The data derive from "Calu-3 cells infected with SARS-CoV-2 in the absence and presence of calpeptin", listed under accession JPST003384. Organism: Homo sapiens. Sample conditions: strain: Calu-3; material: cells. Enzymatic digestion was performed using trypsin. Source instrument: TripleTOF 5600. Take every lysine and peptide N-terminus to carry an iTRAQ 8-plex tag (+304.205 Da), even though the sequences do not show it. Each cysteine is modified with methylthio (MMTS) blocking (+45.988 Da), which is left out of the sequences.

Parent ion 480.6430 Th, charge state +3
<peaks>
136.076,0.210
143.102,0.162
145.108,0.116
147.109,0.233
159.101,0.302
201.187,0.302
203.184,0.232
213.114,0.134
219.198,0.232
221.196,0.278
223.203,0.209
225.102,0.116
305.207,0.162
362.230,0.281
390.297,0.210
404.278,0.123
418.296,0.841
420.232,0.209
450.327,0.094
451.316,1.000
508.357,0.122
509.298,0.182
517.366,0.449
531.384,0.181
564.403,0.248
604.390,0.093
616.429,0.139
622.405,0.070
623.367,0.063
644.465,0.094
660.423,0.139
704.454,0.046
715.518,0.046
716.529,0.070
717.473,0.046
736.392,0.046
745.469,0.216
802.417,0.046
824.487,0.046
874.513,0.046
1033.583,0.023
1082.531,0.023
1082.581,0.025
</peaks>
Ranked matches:
* IVVEMIK (confident, 99%)
PTMs: only the fixed ones
Formula: C52[13C]14H118N14[15N]2O16S
Precursor error: +2.0 ppm
Bond coverage: 6 of 6
From protein: Exportin-5 (XPO5, Q9HAV4)
Protein's organism: Homo sapiens
Order taken from the database: none
Peak assignments: 451.316 = y1, 418.296 = b1, 517.366 = b2, 564.403 = y2, 745.469 = b4, 390.297 = a1, 616.429 = b3, 824.487 = y4